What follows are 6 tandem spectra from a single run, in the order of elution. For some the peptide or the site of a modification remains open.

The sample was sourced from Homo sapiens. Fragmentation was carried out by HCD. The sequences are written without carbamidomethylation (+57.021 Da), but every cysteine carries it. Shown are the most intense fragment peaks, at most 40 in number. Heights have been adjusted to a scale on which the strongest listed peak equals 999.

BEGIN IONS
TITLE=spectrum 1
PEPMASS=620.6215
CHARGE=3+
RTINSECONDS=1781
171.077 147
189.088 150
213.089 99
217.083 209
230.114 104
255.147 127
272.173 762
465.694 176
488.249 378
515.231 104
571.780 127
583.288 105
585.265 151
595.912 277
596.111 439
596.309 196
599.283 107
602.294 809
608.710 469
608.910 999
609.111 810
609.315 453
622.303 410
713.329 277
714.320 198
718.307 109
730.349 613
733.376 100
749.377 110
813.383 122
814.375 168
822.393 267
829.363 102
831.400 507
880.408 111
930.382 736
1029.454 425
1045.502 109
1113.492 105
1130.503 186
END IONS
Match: TDDERTPDVTQNSEPR (0.99)
Elemental formula: C73H118N24O33 | Neutral mass: 1858.843 Da
Labelled peaks:
y5	602.29
y2	272.17
b8	930.38
y6	730.35
y7	831.40
b9	1029.45
y11^2	622.30
y4	488.25
y6-NH3	713.33
y14^2	822.39
b2	217.08
b10	1130.50
b8^2	465.69
y7-NH3	814.38
y5-NH3	585.27
a2	189.09
y2-NH3	255.15
y10^2	571.78
y7-H2O	813.38
y9	1045.50
b6	718.31
b9^2	515.23
internal TQ	230.11
internal PD	213.09

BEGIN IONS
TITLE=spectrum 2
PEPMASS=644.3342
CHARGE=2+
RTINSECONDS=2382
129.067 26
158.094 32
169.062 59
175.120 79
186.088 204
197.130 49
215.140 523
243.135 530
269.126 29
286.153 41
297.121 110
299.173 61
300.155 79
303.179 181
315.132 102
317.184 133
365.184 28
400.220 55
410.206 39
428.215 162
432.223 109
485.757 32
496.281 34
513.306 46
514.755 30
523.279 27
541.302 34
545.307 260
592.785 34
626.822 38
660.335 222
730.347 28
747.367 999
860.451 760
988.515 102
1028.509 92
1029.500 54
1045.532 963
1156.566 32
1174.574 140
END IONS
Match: LEGQLSDLEQR (0.99)
Elemental formula: C53H90N16O21 | Neutral mass: 1286.654 Da
Labelled peaks:
y6	747.37
y9	1045.53
y7	860.45
b2	243.14
a2	215.14
y4	545.31
y5	660.34
internal GQ	186.09
y2	303.18
b4	428.22
y10	1174.57
internal EGQ-H2O	297.12
y3	432.22
internal EGQ	315.13
y8	988.52
y9-NH3	1028.51
y1	175.12
b3	300.16
internal GQL	299.17
a4	400.22
a5	513.31
y2-NH3	286.15
b4-H2O	410.21
b5	541.30
y10-H2O	1156.57
y1-NH3	158.09
y8-H2O^2	485.76
y9-NH3^2	514.76
y6-NH3	730.35
y6-H2O^2	365.18

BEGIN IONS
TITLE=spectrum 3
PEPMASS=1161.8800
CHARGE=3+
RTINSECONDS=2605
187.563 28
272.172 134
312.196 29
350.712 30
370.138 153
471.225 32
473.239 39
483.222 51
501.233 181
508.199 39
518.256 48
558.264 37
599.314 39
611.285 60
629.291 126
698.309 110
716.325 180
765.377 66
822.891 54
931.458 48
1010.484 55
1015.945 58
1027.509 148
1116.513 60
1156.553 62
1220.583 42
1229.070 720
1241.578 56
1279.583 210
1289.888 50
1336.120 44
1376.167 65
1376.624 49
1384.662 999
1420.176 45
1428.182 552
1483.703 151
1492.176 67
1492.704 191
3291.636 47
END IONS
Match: SAGGDLQSPLTPESINGTDDERTPDVTQNSEPR (0.90)
Elemental formula: C141H227N43O60 | Neutral mass: 3482.618 Da
Labelled peaks:
y25^2	1384.66
y22^2	1229.07
y26^2	1428.18
y23^2	1279.58
b6	501.23
b8	716.33
b5-H2O	370.14
y27-NH3^2	1483.70
b11	1027.51
y2	272.17
b7	629.29
b8-H2O	698.31
y27^2	1492.18
b7-H2O	611.29
y18^2	1015.95
b11-NH3	1010.48
b6-H2O	483.22
y24^2	1336.12
a6	473.24
y4-NH3	471.23
internal PLT	312.20

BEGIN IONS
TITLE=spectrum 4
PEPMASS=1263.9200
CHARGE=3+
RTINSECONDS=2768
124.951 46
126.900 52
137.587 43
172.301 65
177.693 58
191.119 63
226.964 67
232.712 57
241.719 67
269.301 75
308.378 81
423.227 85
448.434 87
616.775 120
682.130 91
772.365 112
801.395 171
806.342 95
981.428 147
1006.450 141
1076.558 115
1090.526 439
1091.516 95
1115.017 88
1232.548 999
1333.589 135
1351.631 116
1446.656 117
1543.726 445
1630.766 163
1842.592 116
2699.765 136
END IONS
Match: [Acetyl]-QEKMELTSTPSQESAGGDLQSPLTPESINGTDDER (0.90)
Elemental formula: C154H249N43O66S | Neutral mass: 3788.738 Da
Labelled peaks:
y11	1232.55
y14	1543.73
b9	1090.53
b6	801.40
y15	1630.77
y9	1006.45
y12	1333.59
y11^2	616.78
y13	1446.66
y14^2	772.37
y7	806.34
b21-H2O^2	1115.02

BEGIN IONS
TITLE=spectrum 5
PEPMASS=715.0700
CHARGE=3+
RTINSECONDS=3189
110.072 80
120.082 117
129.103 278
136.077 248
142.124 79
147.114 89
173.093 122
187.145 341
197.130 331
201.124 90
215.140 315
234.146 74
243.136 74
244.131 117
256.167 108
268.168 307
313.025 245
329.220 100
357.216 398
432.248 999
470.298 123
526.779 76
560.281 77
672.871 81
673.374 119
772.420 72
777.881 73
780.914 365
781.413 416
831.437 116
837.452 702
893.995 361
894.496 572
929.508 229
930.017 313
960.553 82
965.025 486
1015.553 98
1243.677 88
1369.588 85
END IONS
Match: LTAALLESTANVKQWKQQ[Deamidated]L (0.40); alternatively LTAALLESTANVKQWKQ[Deamidated]QL (0.30); alternatively LTAALLESTANVKQ[Deamidated]WKQQL (0.25)
Neutral mass: 2142.188 Da
Labelled peaks, assuming the first:
y14^2	837.45
y15^2+i	894.50
y17^2	965.03
y13^2+i	781.41
b4	357.22
y13^2	780.91
y15^2	894.00
a2	187.15
b2-H2O	197.13
b2	215.14
y16^2+i	930.02
b3-H2O	268.17
y16^2	929.51
b5	470.30
internal TA	173.09
y11^2+i	673.37
internal TAA	244.13
y6	831.44
internal AAL	256.17
a4	329.22
y18^2	1015.55
y10	1243.68
y11^2	672.87
y2-H2O	243.14

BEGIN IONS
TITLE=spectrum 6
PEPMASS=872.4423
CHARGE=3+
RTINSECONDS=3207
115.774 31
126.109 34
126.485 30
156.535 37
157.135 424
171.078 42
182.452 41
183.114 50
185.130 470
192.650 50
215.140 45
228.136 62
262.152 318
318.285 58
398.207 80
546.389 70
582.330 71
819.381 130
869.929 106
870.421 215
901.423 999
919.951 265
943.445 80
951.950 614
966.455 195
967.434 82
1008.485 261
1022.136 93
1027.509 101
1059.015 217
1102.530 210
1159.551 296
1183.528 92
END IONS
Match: AIINSTITPN[Deamidated]MTFTKTSQKFGQW (0.40); alternatively AIINSTITPNMTFTKTSQ[Deamidated]KFGQW (0.25); alternatively AIINSTITPNMTFTKTSQKFGQ[Deamidated]W (0.25)
Neutral mass: 2614.305 Da
Labelled peaks, assuming the first:
y15^2	901.42
y16^2	951.95
b2	185.13
a2	157.14
y20^2	1159.55
y17^2	1008.49
y18^2	1059.02
y19^2	1102.53
y16-NH3^2	943.45